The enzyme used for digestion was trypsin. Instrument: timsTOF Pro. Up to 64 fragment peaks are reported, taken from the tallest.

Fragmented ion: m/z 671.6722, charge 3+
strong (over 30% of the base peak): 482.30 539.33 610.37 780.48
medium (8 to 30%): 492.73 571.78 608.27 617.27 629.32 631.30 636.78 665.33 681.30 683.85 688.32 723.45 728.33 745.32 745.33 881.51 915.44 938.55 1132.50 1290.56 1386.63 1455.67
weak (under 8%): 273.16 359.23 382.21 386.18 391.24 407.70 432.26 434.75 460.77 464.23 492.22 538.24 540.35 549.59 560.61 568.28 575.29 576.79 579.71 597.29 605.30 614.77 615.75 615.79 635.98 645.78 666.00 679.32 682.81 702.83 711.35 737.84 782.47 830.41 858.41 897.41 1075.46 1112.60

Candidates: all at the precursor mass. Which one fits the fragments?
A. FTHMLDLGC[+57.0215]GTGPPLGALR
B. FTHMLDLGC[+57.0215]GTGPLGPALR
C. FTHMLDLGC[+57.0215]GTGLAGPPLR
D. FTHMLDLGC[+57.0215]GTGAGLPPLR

Option C: FTHMLDLGC[+57.0215]GTGLAGPPLR.

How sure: high, 99%
Interpreted peaks: y5 = 539.33, y6 = 610.37, y8 = 780.48, y4 = 482.30, b12 = 1290.56, y7 = 723.45, b12-H2O++ = 636.78, b11-H2O++ = 608.27, b6 = 745.33, b11++ = 617.27, b10 = 1132.50, b8 = 915.44, y10 = 938.55, y14-NH3++ = 683.85, y9 = 881.51, b12++ = 645.78, b7 = 858.41, b9++ = 538.24, b8-H2O = 897.41, a7 = 830.41, b3 = 386.18, b14++ = 737.84, b9 = 1075.46, y10-H2O++ = 460.77, y9-H2O++ = 432.26, prec-NH3+++ = 666.00